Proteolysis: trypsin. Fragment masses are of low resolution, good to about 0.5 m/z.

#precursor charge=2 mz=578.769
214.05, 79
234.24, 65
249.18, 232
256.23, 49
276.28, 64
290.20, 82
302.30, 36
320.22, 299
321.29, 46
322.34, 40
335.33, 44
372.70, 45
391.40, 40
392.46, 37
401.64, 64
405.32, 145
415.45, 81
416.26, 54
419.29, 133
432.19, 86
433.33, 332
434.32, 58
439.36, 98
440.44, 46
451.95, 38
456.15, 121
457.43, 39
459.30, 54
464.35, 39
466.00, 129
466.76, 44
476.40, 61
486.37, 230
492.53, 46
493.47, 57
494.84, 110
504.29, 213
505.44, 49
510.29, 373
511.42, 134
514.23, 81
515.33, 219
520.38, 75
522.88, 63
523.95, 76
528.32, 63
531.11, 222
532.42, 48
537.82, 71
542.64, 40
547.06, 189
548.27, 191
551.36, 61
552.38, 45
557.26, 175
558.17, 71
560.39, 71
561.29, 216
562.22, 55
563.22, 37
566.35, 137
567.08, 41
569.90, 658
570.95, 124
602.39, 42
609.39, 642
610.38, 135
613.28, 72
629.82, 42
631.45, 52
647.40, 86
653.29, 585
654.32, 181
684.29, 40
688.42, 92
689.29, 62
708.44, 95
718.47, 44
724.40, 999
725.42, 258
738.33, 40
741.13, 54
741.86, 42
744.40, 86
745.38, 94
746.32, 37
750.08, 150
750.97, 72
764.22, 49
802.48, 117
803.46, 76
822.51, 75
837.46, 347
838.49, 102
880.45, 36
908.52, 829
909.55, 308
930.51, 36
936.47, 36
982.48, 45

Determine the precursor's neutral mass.
(m/z − 1.00728) × 2 = 1155.523 Da.

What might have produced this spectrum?
TM(ox)ALAAYEDR, confident

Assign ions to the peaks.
{"249.18": "b(2)", "290.20": "y(2)", "320.22": "b(3)", "405.32": "a(4)", "419.29": "y(3)", "433.33": "b(4)", "434.32": "b(4)+i", "486.37": "b(5)-18", "504.29": "b(5)", "505.44": "b(5)+i", "557.26": "b(6)-18", "558.17": "b(6)-18+i", "569.90": "precursor-18^2", "653.29": "y(5)", "654.32": "y(5)+i", "724.40": "y(6)", "725.42": "y(6)+i", "738.33": "b(7)", "837.46": "y(7)", "838.49": "y(7)+i", "908.52": "y(8)", "909.55": "y(8)+i", "982.48": "b(9)"}

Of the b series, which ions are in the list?
b2, b3, b4, b5, b7 and b9.

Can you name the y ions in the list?
y2, y3, y5, y6, y7 and y8.

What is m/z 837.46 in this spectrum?
m/z 837.46, ion y(7), the last 7 residues (LAAYEDR), charge 1+.

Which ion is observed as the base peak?
m/z: 724.40 | Ion: y(6) | Description: the last 6 residues (AAYEDR), charge 1+